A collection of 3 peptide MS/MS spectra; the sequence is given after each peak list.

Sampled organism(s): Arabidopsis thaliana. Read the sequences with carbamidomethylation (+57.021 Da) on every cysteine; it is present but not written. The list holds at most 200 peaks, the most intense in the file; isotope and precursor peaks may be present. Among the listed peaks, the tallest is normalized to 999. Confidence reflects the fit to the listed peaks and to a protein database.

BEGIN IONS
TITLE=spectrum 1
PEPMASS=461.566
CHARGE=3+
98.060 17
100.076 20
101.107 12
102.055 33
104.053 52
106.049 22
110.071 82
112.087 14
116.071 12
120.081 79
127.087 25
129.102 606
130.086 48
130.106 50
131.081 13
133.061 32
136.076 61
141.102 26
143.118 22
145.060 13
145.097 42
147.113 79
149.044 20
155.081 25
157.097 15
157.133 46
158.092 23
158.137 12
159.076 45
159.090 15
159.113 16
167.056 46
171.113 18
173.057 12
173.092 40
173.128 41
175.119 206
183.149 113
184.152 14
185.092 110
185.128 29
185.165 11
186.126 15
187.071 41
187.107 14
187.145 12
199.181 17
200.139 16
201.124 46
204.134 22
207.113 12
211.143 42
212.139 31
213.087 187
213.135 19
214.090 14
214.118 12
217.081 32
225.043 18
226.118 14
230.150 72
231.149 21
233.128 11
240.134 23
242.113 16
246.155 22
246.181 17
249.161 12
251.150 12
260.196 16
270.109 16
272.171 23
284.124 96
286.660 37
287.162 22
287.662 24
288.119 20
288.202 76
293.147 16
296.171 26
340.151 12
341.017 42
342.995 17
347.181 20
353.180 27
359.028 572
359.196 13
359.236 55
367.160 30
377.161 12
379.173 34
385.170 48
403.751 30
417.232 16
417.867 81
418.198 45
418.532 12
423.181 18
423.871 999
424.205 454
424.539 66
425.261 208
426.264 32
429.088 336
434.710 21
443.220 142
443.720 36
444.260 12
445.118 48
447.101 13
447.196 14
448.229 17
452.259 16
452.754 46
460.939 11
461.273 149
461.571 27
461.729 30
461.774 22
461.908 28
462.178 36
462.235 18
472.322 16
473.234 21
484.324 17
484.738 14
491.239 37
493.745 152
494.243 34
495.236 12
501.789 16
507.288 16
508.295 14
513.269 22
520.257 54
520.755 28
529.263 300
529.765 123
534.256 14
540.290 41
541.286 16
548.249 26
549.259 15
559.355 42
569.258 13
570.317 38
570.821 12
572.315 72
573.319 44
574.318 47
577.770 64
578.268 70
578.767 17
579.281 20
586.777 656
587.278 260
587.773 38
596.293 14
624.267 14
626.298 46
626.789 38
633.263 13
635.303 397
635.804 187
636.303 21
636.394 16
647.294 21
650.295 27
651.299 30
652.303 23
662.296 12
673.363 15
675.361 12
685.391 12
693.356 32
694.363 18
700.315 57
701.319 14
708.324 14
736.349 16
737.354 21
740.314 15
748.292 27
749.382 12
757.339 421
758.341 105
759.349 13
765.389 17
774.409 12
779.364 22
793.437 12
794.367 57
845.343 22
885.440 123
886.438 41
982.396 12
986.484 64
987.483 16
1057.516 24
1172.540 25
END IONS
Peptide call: LPDATKGCDHLR (prob. 99%)
Annotation:
101.107	imm K
110.071	imm H
112.087	imm R-NH3
145.097	int(AT-CO)
155.081	int(AT-H2O)
158.092	y1-NH3
159.076	int(DA-CO)
173.092	int(AT)
175.119	y1
183.149	a2
184.152	a2 isotope
185.092	int(PD-CO)
186.126	int(KG)
187.071	int(DA)
211.143	b2
212.139	int(TK-H2O)
213.087	int(PD)
213.135	y3++
214.090	int(PD) isotope
230.150	int(TK)
231.149	int(TK) isotope
251.150	int(HL)
270.109	int(DAT-H2O)
284.124	int(PDA)
288.119	int(DAT)
288.202	y2
353.180	y9+++
379.173	y6++
385.170	int(PDAT)
423.871	y11+++
424.205	y11+++ isotope
424.539	y11+++ 2nd isotope
425.261	y3
426.264	y3 isotope
434.710	y7-NH3++
443.220	y7++
443.720	y7++ isotope
447.196	int(TKGC)
461.571	precursor+++
461.908	precursor+++ isotope
462.235	precursor+++ 2nd isotope
484.738	y8-H2O++
493.745	y8++
494.243	y8++ isotope
513.269	int(PDATK)
520.257	y9-H2O++
520.755	y9-H2O++ isotope
529.263	y9++
529.765	y9++ isotope
540.290	y4
541.286	y4 isotope
548.249	b10++
577.770	y10-H2O++
578.268	y10-NH3++
578.767	y10-NH3++ isotope
586.777	y10++
587.278	y10++ isotope
587.773	y10++ 2nd isotope
626.298	y11-H2O++
626.789	y11-NH3++
635.303	y11++
635.804	y11++ isotope
636.303	y11++ 2nd isotope
700.315	y5
701.319	y5 isotope
740.314	y6-NH3
757.339	y6
758.341	y6 isotope
759.349	y6 2nd isotope
885.440	y7
886.438	y7 isotope
986.484	y8
987.483	y8 isotope
1057.516	y9
1172.540	y10

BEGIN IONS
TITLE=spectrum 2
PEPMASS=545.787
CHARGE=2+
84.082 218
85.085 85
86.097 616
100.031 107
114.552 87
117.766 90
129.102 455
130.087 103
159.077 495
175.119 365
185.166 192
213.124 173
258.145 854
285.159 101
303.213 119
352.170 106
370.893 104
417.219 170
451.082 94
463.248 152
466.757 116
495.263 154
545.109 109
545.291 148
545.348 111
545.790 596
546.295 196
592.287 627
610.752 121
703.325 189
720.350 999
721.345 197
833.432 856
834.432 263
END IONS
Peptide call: TGVIQECKR (prob. 99%)
Annotation:
84.082	imm K-NH3
86.097	imm L/I
159.077	b2
175.119	y1
258.145	b3
303.213	y2
417.219	y6++
463.248	y3
466.757	y7++
495.263	y8++
545.790	precursor++
546.295	precursor++ isotope
592.287	y4
703.325	y5-NH3
720.350	y5
721.345	y5 isotope
833.432	y6
834.432	y6 isotope

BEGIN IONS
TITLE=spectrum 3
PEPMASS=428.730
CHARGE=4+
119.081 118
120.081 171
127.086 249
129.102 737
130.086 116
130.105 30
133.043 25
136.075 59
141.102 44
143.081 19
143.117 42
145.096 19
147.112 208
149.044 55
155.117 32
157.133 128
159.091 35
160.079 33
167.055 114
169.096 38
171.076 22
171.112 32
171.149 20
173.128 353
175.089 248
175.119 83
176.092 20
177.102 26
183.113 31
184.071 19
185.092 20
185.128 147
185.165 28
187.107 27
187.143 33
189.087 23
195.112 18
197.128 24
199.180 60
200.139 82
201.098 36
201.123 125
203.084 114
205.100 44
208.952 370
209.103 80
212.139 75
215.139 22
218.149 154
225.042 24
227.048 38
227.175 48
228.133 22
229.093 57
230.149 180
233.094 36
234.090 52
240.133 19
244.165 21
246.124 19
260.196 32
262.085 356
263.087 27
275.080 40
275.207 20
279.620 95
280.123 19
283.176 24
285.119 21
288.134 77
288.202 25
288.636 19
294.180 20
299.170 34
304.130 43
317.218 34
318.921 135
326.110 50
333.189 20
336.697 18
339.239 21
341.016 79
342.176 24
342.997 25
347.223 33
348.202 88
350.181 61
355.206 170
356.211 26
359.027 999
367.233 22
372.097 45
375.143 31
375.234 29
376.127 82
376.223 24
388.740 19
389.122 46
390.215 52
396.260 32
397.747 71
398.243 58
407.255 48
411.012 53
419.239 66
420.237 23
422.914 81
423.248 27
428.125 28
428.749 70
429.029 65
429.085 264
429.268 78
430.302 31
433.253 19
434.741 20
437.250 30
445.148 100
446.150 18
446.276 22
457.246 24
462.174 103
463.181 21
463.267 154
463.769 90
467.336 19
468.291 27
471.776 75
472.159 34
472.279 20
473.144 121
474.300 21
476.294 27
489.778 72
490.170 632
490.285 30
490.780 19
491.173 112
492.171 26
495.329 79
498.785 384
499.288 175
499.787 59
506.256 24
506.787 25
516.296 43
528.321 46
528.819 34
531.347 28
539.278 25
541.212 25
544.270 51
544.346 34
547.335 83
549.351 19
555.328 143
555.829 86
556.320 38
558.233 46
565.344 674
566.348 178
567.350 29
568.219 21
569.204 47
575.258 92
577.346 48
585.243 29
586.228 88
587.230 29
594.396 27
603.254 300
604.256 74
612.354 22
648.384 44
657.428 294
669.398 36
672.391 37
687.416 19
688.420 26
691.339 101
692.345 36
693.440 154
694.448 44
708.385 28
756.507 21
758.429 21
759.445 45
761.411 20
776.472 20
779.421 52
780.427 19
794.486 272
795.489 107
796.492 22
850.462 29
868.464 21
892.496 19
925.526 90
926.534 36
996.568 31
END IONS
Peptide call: TCNNILAMTKPLHAK (prob. 99%)
Annotation:
129.102	y1-H2O
130.086	y1-NH3
130.105	y1-H2O isotope
133.043	imm C(cam)
147.112	y1
200.139	y2-H2O
201.123	y2-NH3
218.149	y2
234.090	a2
262.085	b2
263.087	b2 isotope
283.176	y5++
304.130	int(AMT)
339.239	int(KPL)
342.176	int(NNI)
347.223	y6++
348.202	int(PLH)
355.206	y3
356.211	y3 isotope
376.127	b3
388.740	y7-H2O++
389.122	int(CNN)
397.747	y7++
398.243	y7++ isotope
419.239	int(PLHA)
420.237	int(PLHA) isotope
462.174	a4
463.181	a4 isotope
463.267	y8++
463.769	y8++ isotope
468.291	y4
472.159	b4-H2O
473.144	b4-NH3
476.294	int(KPLH)
489.778	y9-H2O++
490.170	b4
490.285	y9-H2O++ isotope
490.780	y9-H2O++ 2nd isotope
491.173	b4 isotope
492.171	b4 2nd isotope
498.785	y9++
499.288	y9++ isotope
499.787	y9++ 2nd isotope
555.328	y10++
555.829	y10++ isotope
565.344	y5
566.348	y5 isotope
567.350	y5 2nd isotope
575.258	a5
585.243	b5-H2O
586.228	b5-NH3
587.230	b5-NH3 isotope
603.254	b5
604.256	b5 isotope
693.440	y6
694.448	y6 isotope
776.472	y7-H2O
794.486	y7
795.489	y7 isotope
796.492	y7 2nd isotope
925.526	y8
926.534	y8 isotope
996.568	y9